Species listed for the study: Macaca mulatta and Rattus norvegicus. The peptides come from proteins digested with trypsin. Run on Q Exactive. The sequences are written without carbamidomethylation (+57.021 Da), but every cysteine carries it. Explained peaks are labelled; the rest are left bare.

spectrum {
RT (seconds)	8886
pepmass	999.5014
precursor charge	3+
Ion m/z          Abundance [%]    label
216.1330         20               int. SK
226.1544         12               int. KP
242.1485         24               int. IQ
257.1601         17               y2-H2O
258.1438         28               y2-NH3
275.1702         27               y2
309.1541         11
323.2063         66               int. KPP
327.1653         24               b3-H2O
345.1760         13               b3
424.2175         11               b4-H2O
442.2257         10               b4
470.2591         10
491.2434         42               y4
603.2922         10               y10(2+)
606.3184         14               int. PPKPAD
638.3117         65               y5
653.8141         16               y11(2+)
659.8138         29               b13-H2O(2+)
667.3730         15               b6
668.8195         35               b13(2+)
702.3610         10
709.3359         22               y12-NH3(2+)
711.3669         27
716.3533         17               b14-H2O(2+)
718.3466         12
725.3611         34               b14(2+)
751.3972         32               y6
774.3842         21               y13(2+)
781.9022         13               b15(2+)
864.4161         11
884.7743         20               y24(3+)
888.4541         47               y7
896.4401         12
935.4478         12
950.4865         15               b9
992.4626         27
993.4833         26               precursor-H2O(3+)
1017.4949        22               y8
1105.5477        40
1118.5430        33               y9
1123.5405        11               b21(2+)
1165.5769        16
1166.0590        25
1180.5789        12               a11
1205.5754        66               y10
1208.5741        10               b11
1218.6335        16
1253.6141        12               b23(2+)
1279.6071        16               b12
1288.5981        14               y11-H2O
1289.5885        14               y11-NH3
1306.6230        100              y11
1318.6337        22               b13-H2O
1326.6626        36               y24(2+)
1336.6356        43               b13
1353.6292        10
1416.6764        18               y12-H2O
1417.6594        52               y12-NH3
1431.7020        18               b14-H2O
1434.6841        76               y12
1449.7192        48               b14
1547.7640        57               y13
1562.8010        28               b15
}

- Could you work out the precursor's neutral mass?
  M = (m/z − 1.00728) × 3 = 2995.482 Da.

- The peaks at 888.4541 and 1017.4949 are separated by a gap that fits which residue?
  The difference is 129.0408, which corresponds to glutamate (E), residue mass 129.0426.

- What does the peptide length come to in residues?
  Residues: 27.

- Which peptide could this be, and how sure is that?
  - ESKPPKPADEEAGIIQTSTEHIFSEQK - secure, 99%